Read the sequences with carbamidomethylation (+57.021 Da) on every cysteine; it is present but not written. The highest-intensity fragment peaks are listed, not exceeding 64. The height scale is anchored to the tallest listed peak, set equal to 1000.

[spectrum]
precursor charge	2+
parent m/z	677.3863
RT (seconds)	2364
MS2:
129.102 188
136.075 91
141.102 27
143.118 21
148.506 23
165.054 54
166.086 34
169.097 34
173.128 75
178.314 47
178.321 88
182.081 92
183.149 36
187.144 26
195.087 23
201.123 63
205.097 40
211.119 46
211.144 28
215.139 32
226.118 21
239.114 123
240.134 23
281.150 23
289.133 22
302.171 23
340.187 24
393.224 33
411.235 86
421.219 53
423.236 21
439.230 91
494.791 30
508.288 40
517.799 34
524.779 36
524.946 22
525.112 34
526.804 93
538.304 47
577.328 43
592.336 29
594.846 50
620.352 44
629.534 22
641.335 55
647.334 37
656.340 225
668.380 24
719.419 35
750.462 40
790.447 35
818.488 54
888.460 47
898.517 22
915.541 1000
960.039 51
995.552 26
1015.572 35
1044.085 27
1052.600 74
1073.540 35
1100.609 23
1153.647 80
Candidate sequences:
#1 TVTHPVVRNALF, very high
Molecular formula: C62H100N18O16
Theoretical neutral mass: 1352.7565 Da
Intensity explained: 53%
Cleavages seen: 8 of 11
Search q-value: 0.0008
Source protein: Alpha-2-macroglobulin (A2M, P01023)
Position in protein: 1115-1126
Organism: Homo sapiens
Order not fixed by the main ion series: T1-V2, R8-A10
Labelled peaks:
| m/z | ion |
|---|---|
| 166.09 | y1 |
| 173.13 | a2 |
| 201.12 | b2 |
| 211.12 | int. TH-CO |
| 239.11 | int. TH |
| 302.17 | b3 |
| 411.24 | a4 |
| 421.22 | b4-H2O |
| 439.23 | b4 |
| 526.80 | y9 2+ |
| 538.30 | b10 2+ |
| 577.33 | y10 2+ |
| 594.85 | b11 2+ |
| 620.35 | y5 |
| 668.38 | p-H2O 2+ |
| 719.42 | y6 |
| 818.49 | y7 |
| 898.52 | y8-NH3 |
| 915.54 | y8 |
| 1052.60 | y9 |
| 1153.65 | y10 |

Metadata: Origin (species): Homo sapiens. Recorded for this sample: method: Orbitrap Fusion Lumos, chymotrypsin digest, EThcD. Proteins were proteolysed with chymotrypsin. Fragmentation type: HCD.